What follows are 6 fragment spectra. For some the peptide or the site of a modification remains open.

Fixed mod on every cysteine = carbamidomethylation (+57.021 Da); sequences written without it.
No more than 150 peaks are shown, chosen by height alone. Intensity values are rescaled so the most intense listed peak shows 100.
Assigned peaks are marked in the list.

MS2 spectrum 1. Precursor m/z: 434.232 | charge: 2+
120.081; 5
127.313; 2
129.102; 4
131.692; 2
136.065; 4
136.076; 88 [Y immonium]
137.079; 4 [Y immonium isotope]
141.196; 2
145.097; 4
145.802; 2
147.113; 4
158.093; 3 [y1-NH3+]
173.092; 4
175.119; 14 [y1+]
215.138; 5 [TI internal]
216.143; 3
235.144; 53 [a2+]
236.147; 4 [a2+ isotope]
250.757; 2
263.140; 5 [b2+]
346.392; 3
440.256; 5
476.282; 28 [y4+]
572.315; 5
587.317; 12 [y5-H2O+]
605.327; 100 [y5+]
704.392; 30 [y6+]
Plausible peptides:
#1 YVESTIR: 80%

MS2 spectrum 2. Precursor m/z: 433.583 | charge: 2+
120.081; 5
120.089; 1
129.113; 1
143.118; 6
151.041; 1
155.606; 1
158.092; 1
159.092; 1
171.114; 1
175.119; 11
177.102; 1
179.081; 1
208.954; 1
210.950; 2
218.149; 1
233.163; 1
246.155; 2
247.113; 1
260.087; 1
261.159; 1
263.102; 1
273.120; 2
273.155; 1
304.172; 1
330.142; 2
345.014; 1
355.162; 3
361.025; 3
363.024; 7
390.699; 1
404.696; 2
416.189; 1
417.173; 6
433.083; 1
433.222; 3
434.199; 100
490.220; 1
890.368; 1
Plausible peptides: no confident match

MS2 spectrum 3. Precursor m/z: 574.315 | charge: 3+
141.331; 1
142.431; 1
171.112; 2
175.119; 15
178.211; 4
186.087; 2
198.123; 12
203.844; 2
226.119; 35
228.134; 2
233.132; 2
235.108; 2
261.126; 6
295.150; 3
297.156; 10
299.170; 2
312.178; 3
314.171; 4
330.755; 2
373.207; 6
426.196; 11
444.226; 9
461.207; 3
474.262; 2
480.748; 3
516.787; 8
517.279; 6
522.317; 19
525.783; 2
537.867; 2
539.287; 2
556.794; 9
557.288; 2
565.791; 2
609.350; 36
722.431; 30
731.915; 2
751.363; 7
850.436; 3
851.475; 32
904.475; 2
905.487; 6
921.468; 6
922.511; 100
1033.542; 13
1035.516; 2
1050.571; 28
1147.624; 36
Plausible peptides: unassigned

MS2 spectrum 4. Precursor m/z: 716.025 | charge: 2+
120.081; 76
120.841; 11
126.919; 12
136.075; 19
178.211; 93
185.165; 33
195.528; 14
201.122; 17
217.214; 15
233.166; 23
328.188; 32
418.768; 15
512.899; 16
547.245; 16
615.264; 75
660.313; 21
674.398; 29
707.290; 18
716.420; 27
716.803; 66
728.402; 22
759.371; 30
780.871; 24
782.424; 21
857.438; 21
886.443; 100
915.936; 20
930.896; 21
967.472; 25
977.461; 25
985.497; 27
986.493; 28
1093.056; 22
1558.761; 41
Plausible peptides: unidentified

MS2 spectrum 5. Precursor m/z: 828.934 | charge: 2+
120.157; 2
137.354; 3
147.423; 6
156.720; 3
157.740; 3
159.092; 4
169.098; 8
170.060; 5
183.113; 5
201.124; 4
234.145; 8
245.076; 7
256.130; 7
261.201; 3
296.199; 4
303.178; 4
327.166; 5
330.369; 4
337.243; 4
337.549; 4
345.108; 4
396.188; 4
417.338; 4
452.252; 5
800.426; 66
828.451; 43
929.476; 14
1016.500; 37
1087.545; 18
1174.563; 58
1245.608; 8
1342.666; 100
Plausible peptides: no reliable match

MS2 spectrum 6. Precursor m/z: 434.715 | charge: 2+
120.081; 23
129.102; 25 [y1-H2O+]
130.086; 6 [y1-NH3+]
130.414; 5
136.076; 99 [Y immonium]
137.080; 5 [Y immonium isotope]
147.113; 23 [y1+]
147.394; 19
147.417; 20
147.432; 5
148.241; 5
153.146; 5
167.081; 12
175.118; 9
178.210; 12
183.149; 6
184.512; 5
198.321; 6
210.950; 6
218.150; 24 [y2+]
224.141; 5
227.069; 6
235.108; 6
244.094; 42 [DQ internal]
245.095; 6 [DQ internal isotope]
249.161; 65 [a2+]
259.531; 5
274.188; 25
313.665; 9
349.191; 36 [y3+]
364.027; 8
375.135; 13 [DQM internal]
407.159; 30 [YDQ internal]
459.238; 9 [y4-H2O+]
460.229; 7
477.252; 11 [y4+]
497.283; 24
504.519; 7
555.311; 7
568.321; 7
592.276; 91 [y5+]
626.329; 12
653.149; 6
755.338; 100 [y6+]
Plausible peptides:
#1 LYDQMAK: 98%

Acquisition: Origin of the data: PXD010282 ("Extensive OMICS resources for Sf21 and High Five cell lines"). Species listed for the study: Spodoptera frugiperda and Trichoplusia ni. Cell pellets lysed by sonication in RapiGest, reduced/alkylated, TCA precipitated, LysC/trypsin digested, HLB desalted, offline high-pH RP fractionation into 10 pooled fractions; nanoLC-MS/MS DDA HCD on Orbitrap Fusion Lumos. Protein digestion was performed with trypsin. Note that fragments of known charge are reported as if singly charged.